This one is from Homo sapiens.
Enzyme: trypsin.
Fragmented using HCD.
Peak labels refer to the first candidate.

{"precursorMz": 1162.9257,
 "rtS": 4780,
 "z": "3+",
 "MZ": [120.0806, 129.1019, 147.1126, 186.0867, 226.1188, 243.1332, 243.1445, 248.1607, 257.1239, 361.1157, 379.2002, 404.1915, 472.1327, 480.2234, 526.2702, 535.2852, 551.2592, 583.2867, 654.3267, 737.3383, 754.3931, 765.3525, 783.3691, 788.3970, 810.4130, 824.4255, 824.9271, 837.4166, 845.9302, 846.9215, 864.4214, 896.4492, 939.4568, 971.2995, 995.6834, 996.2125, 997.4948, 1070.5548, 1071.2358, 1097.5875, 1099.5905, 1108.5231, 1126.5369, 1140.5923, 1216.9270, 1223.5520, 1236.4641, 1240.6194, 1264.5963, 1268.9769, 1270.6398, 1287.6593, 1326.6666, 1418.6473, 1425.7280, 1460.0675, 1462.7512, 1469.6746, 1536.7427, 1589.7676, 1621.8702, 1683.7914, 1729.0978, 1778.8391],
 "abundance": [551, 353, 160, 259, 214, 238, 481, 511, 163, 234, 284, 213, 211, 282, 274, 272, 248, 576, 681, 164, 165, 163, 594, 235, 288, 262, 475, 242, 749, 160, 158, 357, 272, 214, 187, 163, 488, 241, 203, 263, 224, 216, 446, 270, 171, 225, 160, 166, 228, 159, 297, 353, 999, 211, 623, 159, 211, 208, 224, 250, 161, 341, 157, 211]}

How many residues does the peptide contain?
Residue count: 31.

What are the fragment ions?
147.11 is y1+, 248.16 is y2+, 379.20 is y3+, 526.27 is y4+, 583.29 is y5+, 654.33 is y6+, 783.37 is y7+, 896.45 is y8+, 997.49 is y9+, 1126.54 is y10+, 1326.67 is y12+, 1425.73 is y13+, 1683.79 is y15+, 243.14 is b2+, 535.29 is b9++, 1140.59 is b10+, 1287.66 is b11+, 810.41 is b14++, 845.93 is b15++, 129.10 is y1-H2O+, 765.35 is y7-H2O+, 1108.52 is y10-H2O+, 1536.74 is y14-H2O+, 226.12 is b2-NH3+, 939.46 is b8-NH3+, 1270.64 is b11-NH3+, 837.42 is b15-NH3++, 186.09 is int. AN, 243.13 is int. EL, 257.12 is int. ANA, 404.19 is int. FANA, 480.22 is int. FFAN, 120.08 is F immonium

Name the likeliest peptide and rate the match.
(+43.01)-AKLDNNKELAFFANALEEVSIETIEAGFMTK
Chance of being right: 0.99
Competing matches: none close

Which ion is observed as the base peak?
m/z 1326.6666 is labelled y12+, which refers to the last 12 residues (SIETIEAGFMTK), charge 1+.